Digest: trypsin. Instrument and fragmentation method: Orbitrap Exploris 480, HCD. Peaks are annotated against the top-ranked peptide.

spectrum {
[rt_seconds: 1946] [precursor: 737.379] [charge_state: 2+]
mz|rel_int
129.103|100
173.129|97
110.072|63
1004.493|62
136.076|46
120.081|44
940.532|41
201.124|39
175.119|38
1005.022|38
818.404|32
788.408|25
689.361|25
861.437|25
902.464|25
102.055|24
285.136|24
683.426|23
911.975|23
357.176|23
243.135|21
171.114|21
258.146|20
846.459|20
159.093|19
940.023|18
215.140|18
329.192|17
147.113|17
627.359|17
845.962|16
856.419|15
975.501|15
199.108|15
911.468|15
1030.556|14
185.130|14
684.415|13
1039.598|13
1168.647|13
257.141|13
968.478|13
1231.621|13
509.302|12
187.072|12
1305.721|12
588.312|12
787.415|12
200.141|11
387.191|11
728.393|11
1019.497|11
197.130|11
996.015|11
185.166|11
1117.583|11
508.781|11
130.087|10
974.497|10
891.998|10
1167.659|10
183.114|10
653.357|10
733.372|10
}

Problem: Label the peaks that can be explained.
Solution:
| m/z | ion |
|---|---|
| 175.119 | y1 |
| 588.312 | y5 |
| 689.361 | y6 |
| 818.404 | y7 |
| 1004.493 | y8 |
| 1231.621 | y10 |
| 243.135 | b2 |
| 357.176 | b3 |
| 215.140 | a2 |
| 102.055 | imm(E) |
| 159.093 | imm(W) |

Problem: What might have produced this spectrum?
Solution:
* LENLWETADLNR (almost certain, 99%)

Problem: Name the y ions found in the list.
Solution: y1, y5, y6, y7, y8 and y10.

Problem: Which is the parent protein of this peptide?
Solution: F420-dependent formate dehydrogenase 2 subunit alpha (fdhA2, F1SVN3, Methanococcus maripaludis), residues 357 to 368.

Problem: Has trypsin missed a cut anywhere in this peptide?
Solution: Count: 0.

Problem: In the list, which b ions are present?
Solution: b2 and b3.